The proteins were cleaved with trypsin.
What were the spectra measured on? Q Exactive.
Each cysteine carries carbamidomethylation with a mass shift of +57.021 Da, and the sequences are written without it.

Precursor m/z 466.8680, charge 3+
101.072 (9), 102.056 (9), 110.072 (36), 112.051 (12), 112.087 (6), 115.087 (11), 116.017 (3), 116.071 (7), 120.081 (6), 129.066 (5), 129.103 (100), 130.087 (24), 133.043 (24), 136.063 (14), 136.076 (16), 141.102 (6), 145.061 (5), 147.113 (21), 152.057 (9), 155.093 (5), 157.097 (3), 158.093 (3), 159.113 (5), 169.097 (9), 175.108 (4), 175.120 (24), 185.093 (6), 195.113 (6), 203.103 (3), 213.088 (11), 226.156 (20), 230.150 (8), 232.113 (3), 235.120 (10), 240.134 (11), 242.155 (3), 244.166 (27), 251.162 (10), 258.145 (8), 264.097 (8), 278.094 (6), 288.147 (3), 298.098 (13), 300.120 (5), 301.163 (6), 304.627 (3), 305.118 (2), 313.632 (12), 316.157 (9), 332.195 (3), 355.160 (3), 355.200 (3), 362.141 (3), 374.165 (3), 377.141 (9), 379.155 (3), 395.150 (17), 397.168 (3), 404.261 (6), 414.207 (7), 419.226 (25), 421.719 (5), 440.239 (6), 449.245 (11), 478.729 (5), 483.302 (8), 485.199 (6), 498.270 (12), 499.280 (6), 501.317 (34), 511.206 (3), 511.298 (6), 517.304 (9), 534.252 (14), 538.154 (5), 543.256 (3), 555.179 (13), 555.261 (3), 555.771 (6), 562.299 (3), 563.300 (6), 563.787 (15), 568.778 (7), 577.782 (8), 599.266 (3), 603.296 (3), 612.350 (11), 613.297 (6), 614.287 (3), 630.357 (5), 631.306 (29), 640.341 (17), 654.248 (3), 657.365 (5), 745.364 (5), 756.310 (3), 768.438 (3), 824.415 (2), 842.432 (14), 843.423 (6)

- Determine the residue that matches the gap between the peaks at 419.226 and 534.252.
  gap=115.026; residue=aspartate (D); residue mass=115.027

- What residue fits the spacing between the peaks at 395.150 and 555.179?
  The step is 160.029; cysteine (C) with carbamidomethylation has residue mass 160.031 and matches it.

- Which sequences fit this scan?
  CPHCVNPDSGQK (almost certain, 99%)

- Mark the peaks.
  147.11  y1
332.20  y3
419.23  y4
534.25  y5
631.31  y6
316.16  y6++
395.15  b3
555.18  b4
278.09  b4++
654.25  b5
129.10  y1-H2O
130.09  y1-NH3
258.15  y2-NH3
613.30  y6-H2O
377.14  b3-H2O
133.04  a1
300.12  PDS internal
397.17  HCV internal
485.20  PDSGQ internal
511.21  HCVN internal
101.07  Q immonium
110.07  H immonium

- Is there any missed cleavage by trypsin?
  None were missed.

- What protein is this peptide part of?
  Gamma-butyrobetaine dioxygenase (NCU12046, V5IKT0), residues 237 to 248.